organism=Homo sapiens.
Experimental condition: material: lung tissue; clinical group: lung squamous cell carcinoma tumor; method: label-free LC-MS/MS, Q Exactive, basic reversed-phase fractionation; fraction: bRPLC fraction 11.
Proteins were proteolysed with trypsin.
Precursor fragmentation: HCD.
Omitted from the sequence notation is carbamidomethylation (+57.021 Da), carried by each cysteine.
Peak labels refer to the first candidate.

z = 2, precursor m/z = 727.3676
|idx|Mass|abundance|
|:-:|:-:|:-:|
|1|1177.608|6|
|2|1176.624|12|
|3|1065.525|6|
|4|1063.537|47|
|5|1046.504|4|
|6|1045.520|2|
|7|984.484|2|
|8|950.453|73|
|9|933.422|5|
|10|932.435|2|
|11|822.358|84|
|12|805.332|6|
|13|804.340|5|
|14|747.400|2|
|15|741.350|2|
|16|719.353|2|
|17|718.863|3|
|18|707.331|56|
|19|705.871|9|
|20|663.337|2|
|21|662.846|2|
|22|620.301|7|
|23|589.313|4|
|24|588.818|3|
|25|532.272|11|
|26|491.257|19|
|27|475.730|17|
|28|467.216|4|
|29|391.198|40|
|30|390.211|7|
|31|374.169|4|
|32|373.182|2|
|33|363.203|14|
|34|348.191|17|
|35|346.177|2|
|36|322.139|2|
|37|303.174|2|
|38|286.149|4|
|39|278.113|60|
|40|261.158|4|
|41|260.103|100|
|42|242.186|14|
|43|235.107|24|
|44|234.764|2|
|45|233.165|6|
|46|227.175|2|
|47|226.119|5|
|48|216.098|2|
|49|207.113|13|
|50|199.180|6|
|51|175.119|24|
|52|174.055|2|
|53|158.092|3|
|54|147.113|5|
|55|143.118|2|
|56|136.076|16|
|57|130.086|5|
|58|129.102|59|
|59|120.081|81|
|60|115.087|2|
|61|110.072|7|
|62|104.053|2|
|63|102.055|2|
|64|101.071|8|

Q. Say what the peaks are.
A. 101.071 Imm-Q | 102.055 Imm-E | 120.081 Imm-F | 158.092 y1-NH3+ | 175.119 y1+ | 199.180 internal-LL-CO | 216.098 internal-SQ | 227.175 internal-LL | 233.165 internal-FL-CO | 242.186 internal-LK | 260.103 b2-H2O+ | 261.158 internal-FL | 278.113 b2+ | 286.149 y2-NH3+ | 303.174 y2+ | 363.203 a3+ | 390.211 y3+ | 391.198 b3+ | 467.216 y8-NH3++ | 475.730 y8++ | 491.257 y4+ | 532.272 y9++ | 588.818 y10++ | 620.301 y5+ | 707.331 y6+ | 747.400 b6+ | 804.340 y7-H2O+ | 805.332 y7-NH3+ | 822.358 y7+ | 932.435 y8-H2O+ | 933.422 y8-NH3+ | 950.453 y8+ | 1045.520 y9-H2O+ | 1063.537 y9+ | 1176.624 y10+

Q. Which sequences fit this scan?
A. (carb)-SFLLKDSETSQR - very strong

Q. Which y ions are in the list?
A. y1, y2, y3, y4, y5, y6, y7, y8, y9 and y10.

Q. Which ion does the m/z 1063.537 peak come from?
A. Peak m/z 1063.537 -> y9+: the last 9 residues (LKDSETSQR), charge 1+.

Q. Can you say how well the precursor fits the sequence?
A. Using the theoretical m/z of 727.3677, one obtains an error of -0.2 ppm.

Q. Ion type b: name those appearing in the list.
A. b2, b3 and b6.